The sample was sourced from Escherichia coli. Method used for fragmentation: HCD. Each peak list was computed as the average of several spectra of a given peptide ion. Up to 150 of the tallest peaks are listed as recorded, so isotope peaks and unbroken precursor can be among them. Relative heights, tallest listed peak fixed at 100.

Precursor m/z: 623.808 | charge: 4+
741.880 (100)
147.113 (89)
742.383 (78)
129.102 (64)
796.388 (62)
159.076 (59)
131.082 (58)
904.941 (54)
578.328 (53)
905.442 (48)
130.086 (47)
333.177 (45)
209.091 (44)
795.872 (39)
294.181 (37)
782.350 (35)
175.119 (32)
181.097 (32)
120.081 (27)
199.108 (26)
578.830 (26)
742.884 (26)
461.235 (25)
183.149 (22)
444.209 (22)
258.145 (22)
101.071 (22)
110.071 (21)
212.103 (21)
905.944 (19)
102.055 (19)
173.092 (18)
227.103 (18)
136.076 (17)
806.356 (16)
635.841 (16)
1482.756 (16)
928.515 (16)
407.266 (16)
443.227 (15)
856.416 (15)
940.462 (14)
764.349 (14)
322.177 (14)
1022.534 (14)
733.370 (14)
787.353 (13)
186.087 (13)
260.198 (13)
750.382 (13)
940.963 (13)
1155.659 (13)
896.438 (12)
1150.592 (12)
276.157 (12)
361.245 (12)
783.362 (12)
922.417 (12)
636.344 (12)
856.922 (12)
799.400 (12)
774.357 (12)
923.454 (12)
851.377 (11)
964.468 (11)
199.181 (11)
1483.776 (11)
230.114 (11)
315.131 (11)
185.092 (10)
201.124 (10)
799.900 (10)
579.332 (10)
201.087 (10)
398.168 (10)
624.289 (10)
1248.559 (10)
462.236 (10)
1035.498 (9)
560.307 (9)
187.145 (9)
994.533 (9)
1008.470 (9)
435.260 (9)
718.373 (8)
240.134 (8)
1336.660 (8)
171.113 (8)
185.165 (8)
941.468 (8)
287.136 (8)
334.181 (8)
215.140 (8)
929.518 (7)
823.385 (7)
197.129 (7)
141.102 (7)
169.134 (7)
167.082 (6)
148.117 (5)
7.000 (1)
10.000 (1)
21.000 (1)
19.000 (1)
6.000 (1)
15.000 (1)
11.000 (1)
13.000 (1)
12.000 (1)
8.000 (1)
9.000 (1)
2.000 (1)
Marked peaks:
m/z 147.113: y1 +K
m/z 276.157: y2 +E
m/z 333.177: y3 +G
m/z 461.235: y4 +Q
m/z 560.307: y5 +V
m/z 718.373: y7 +SA
m/z 928.515: y9 +PL
m/z 1155.659: y11 +AR
m/z 578.328: y11(2+)
m/z 635.841: y12(2+) +D
m/z 1482.756: y14 +PD
m/z 741.880: y14(2+)
m/z 799.400: y15(2+) +D
m/z 856.416: y16(2+) +N
m/z 904.941: y17(2+) +P
m/z 940.462: y18(2+) +A
m/z 227.103: b2 +EP
m/z 129.102: y1-H2O
m/z 130.086: y1-NH3
m/z 258.145: y2-H2O
m/z 443.227: y4-H2O
m/z 444.209: y4-NH3
m/z 733.370: y14-NH3(2+)
m/z 209.091: b2-H2O
m/z 322.177: b3-H2O
m/z 435.260: b4-H2O
m/z 102.055: a1
m/z 199.108: a2
m/z 131.082: int SA-CO
m/z 159.076: int SA
m/z 171.113: int AV
m/z 186.087: int QG
m/z 201.124: int LS
m/z 212.103: int PN
m/z 315.131: int QGE
m/z 398.168: int APND
m/z 101.071: Imm-Q
m/z 148.117: y1+i
m/z 334.181: y3+i
m/z 462.236: y4+i
m/z 578.830: y11(2+)+i
m/z 579.332: y11(2+)+2i
m/z 636.344: y12(2+)+i
m/z 742.383: y14(2+)+i
m/z 742.884: y14(2+)+2i
m/z 799.900: y15(2+)+i
m/z 856.922: y16(2+)+i
m/z 905.442: y17(2+)+i
m/z 905.944: y17(2+)+2i
m/z 929.518: y9+i
m/z 940.963: y18(2+)+i
m/z 941.468: y18(2+)+2i
m/z 1483.776: y14+i
Suggested sequence: EPILC[Carbamidomethyl]APNDPDDARPLSAVQGEK (prob. 0.75); or EPIIC[Carbamidomethyl]APNDPDDARPLSAVQGEK (prob. 0.20)